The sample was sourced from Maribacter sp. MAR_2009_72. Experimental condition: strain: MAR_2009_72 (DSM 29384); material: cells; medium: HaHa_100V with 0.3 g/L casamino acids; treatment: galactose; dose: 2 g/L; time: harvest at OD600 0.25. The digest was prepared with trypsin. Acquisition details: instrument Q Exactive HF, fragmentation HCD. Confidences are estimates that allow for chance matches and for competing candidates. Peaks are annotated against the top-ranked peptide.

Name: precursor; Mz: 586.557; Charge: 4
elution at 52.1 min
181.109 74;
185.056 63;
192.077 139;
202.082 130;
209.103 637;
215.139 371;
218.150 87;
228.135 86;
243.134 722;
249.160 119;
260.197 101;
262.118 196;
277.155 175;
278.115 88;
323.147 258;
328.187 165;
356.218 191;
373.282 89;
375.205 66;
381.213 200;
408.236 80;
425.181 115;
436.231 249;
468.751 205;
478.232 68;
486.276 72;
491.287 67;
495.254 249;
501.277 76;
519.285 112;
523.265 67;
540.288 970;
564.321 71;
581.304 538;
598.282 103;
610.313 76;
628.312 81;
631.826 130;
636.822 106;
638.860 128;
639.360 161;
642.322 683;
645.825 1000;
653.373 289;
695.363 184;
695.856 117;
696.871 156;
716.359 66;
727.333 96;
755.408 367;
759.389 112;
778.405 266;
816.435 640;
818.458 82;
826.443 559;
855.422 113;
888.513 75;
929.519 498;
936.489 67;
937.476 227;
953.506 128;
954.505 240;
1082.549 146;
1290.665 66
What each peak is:
y2 218.150
y3 381.213
y4 495.254
y5 642.322
y6 755.408
y7 826.443
y8 954.505
b2 209.103
b3 323.147
b4 436.231
b5 564.321
b9 888.513
b12²⁺ 581.304
b13²⁺ 645.825
b14²⁺ 695.363
b15²⁺ 759.389
y4-NH3 478.232
y8-NH3 937.476
b10-H2O²⁺ 486.276
b13-H2O²⁺ 636.822
a2 181.109
a4 408.236
int(NI) 228.135
int(FN) 262.118
int(NY) 278.115
int(IFN) 375.205
int(FNY) 425.181
Rank 1: AHNIKPGVATGDEVQAIFNYAK
Estimated probability: 99%
Lower-ranked matches: none
Modified residues: none
Molecular formula: C105H163N29O32
Calculated mass: 2342.2019 Da
Measured neutral mass: 2342.199 Da
Order not fixed by the main ion series: A1-H2, P6-A9, T10-D12, A21-K22